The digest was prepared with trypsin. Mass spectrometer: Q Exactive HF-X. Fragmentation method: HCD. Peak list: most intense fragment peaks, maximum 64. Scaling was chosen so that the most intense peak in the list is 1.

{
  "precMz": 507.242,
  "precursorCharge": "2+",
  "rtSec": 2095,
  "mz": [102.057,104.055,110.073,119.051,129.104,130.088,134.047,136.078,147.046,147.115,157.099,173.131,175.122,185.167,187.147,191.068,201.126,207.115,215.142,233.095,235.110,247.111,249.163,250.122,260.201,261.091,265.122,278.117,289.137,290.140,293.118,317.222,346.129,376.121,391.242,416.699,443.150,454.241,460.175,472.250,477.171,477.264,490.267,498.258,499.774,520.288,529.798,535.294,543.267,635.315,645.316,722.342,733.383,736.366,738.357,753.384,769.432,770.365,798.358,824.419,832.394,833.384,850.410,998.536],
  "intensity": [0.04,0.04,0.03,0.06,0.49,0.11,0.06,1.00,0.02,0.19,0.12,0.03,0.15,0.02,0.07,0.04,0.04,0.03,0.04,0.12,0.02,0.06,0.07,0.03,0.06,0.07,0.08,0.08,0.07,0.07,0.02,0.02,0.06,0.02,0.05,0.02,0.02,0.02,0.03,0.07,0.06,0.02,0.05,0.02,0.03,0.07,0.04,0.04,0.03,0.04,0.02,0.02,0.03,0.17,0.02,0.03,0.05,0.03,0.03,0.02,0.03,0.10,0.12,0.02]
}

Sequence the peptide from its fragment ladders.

The precursor appears at m/z 507.242 with charge 2+; its neutral mass is 1012.469 Da.

Stepping through the y ions from the C-terminus, beginning from water plus a proton (19.018):
y1 147.115: +128.097 = K
y2 260.201: +113.086 = L/I
y3 391.242: +131.041 = M
y4 520.288: +129.046 = E
y5 635.315: +115.027 = D
y6 736.366: +101.051 = T
y7 850.410: +114.044 = N
Mass difference, last y ion to MH+: 163.07 = Y

Matched peptide: YNTDEMIK. Calculated mass: 1012.454 Da. The ladders do not distinguish L from I.

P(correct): 99%
Fragment matches: 147.115 (y1), 260.201 (y2), 391.242 (y3), 520.288 (y4), 635.315 (y5), 736.366 (y6), 850.410 (y7), 278.117 (b2), 129.104 (y1-18), 130.088 (y1-17), 832.394 (y7-18), 833.384 (y7-17), 416.699 (y7-18^2+), 261.091 (b2-17), 477.171 (b4-17), 250.122 (a2), 346.129 (TDE internal), 376.121 (DEM internal), 460.175 (NTDE internal), 102.057 (E immonium), 104.055 (M immonium), 136.078 (Y immonium)